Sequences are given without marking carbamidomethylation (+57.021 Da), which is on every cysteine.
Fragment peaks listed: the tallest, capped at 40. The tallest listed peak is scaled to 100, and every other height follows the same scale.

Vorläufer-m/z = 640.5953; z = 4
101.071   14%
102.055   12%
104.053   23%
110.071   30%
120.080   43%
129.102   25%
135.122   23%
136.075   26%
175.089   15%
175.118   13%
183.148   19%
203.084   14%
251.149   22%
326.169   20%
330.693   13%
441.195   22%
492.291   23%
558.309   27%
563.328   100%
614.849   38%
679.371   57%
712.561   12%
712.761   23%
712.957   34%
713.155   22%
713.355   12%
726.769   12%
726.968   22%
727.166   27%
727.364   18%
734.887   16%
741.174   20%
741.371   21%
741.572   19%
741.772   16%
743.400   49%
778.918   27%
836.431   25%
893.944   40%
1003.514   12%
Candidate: HLLQAPLDDAQEILQARFPMPR
ID confidence: very strong
Precursor mass error: +3.6 ppm | Intensity explained: 62% | Source protein: Protein transport protein Sec23B (SEC23B, Q15437) | Position in protein: 685-706 | Species: Homo sapiens | Measured neutral mass: 2558.352 Da
Fragment matches:
175.118	y1
558.309	y9^2
614.849	y10^2
679.371	y11^2
743.400	y12^2
778.918	y13^2
836.431	y14^2
893.944	y15^2
251.149	b2
492.291	b4
563.328	b5
330.693	b6^2
1003.514	b9
734.887	y12-NH3^2
326.169	int PLD
441.195	int PLDD
101.071	Q immonium
102.055	E immonium
104.053	M immonium
110.071	H immonium
120.080	F immonium

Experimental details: The sample originates from Homo sapiens. The proteins were cleaved with trypsin. Fragmented by HCD.